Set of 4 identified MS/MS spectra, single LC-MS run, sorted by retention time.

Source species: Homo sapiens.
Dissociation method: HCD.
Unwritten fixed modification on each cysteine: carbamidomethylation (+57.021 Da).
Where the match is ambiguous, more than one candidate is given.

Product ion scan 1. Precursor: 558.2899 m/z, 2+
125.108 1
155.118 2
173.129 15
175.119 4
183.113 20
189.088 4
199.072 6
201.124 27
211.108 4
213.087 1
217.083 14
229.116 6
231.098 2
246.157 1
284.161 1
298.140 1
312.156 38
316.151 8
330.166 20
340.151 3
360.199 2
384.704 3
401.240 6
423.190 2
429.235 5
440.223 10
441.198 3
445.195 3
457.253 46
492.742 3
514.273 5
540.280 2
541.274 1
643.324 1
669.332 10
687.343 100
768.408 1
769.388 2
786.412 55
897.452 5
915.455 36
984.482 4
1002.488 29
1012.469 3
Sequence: LSEVETPNAR
Probability correct: 99%
Runners-up: none
Calculated monoisotopic mass: 1114.5619 Da; Explained intensity: 93%; Bond coverage: 8 of 9
Fragment annotation:
y(1): 175.119
y(2): 246.157
y(3): 360.199
y(4): 457.253
y(6): 687.343
y(7): 786.412
y(8): 915.455
y(9): 1002.488
b(2): 201.124
b(3): 330.166
b(4): 429.235
y(4)-NH3: 440.223
y(5)-NH3: 541.274
y(6)-H2O: 669.332
y(7)-H2O: 768.408
y(7)-NH3: 769.388
y(7)-H2O 2+: 384.704
y(8)-H2O: 897.452
y(9)-H2O: 984.482
y(9)-H2O 2+: 492.742
b(2)-H2O: 183.113
b(3)-H2O: 312.156
a(2): 173.129
a(4): 401.240
internal-SE-CO: 189.088
internal-SE-H2O: 199.072
internal-ET-H2O: 213.087
internal-SE: 217.083
internal-ET: 231.098
internal-SEV-H2O: 298.140
internal-SEV: 316.151
internal-SEVE: 445.195

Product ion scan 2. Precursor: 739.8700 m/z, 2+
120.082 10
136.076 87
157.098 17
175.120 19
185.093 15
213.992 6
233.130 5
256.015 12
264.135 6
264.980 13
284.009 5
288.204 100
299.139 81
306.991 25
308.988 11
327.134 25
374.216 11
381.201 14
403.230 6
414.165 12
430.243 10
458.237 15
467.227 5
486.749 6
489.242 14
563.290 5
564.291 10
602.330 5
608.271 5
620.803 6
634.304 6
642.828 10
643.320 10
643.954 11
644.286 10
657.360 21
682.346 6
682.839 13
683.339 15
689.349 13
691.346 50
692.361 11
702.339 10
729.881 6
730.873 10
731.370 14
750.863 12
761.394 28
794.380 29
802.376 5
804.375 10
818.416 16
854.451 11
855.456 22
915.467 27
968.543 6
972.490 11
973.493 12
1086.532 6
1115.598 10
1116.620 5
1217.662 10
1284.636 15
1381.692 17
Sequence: PPPTNGPGPNFDLR
Probability correct: 99%
Runners-up: none
Calculated monoisotopic mass: 1477.7314 Da; Explained intensity: 42%; Bond coverage: 10 of 13
Fragment annotation:
y(1): 175.120
y(2): 288.204
y(3): 403.230
y(6): 761.394
y(7): 818.416
y(8): 915.467
y(8) 2+: 458.237
y(9): 972.490
y(9) 2+: 486.749
y(10): 1086.532
y(12): 1284.636
y(13): 1381.692
y(13) 2+: 691.346
y(12)-NH3 2+: 634.304
y(13)-H2O 2+: 682.346
y(13)-NH3 2+: 682.839
b(5)-H2O: 489.242
b(7)-H2O: 643.320
precursor-H2O 2+: 730.873
internal-PPTNG: 467.227
imm(F): 120.082
y(13)-NH3 2+ isotope: 683.339
precursor-H2O 2+ isotope: 731.370
y(9) isotope: 973.493

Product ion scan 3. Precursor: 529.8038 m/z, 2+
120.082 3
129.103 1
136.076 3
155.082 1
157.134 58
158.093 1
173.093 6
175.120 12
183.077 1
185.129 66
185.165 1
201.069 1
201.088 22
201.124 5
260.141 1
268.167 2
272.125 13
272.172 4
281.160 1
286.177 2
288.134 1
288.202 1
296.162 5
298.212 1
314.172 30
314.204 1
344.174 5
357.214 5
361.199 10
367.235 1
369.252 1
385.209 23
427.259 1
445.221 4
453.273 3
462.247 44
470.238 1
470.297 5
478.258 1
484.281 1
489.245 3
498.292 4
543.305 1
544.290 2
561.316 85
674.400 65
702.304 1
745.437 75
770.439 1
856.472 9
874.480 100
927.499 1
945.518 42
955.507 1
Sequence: LAEAIVTWR
Probability correct: 99%
Runners-up: none
Calculated monoisotopic mass: 1057.5920 Da; Explained intensity: 95%; Bond coverage: 8 of 8
Fragment annotation:
y(1): 175.120
y(2): 361.199
y(3): 462.247
y(4): 561.316
y(4) 2+: 281.160
y(5): 674.400
y(6): 745.437
y(7): 874.480
y(8): 945.518
b(2): 185.129
b(3): 314.172
b(4): 385.209
b(5): 498.292
y(1)-NH3: 158.093
y(2)-NH3: 344.174
y(3)-NH3: 445.221
y(4)-H2O: 543.305
y(4)-NH3: 544.290
y(7)-H2O: 856.472
y(8)-H2O: 927.499
b(3)-H2O: 296.162
a(2): 157.134
a(3): 286.177
a(4): 357.214
a(5): 470.297
internal-AE-CO: 173.093
internal-AE-H2O: 183.077
internal-AE: 201.088
internal-VT: 201.124
internal-TW-CO: 260.141
internal-AEA: 272.125
internal-TW: 288.134

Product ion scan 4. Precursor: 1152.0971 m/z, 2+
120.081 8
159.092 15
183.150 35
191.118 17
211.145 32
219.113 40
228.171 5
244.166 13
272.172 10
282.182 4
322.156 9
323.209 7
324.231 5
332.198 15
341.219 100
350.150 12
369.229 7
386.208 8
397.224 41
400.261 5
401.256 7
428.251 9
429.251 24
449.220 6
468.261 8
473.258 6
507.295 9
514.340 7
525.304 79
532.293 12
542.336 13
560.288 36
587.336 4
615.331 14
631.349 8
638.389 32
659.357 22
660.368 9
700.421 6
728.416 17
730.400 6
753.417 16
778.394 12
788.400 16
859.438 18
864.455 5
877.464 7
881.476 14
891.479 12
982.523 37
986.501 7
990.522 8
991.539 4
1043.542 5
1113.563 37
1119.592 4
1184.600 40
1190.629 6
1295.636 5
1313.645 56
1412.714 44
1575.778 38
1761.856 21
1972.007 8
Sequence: AFLPIWYVEAMTQDLPSPPK
Probability correct: 99%
Runners-up: none
Calculated monoisotopic mass: 2302.1708 Da; Explained intensity: 86%; Bond coverage: 17 of 19
Fragment annotation:
y(2): 244.166
y(3): 341.219
y(4): 428.251
y(5): 525.304
y(6): 638.389
y(7): 753.417
y(8): 881.476
y(9): 982.523
y(10): 1113.563
y(11): 1184.600
y(12): 1313.645
y(13): 1412.714
y(14): 1575.778
y(14) 2+: 788.400
y(15): 1761.856
y(17): 1972.007
y(17) 2+: 986.501
b(2): 219.113
b(3): 332.198
b(4): 429.251
b(5): 542.336
b(6): 728.416
b(7): 891.479
b(9): 1119.592
b(10): 1190.629
y(3)-H2O: 323.209
y(5)-H2O: 507.295
y(8)-NH3: 864.455
y(12)-H2O: 1295.636
a(2): 191.118
a(4): 401.256
a(5): 514.340
a(6): 700.421
internal-LP-CO: 183.150
internal-LP: 211.145
internal-WY-CO: 322.156
internal-LPI: 324.231
internal-WY: 350.150
internal-PIW: 397.224
internal-WYV: 449.220
internal-PIWY: 560.288
internal-PIWYV: 659.357
imm(F): 120.081
imm(W): 159.092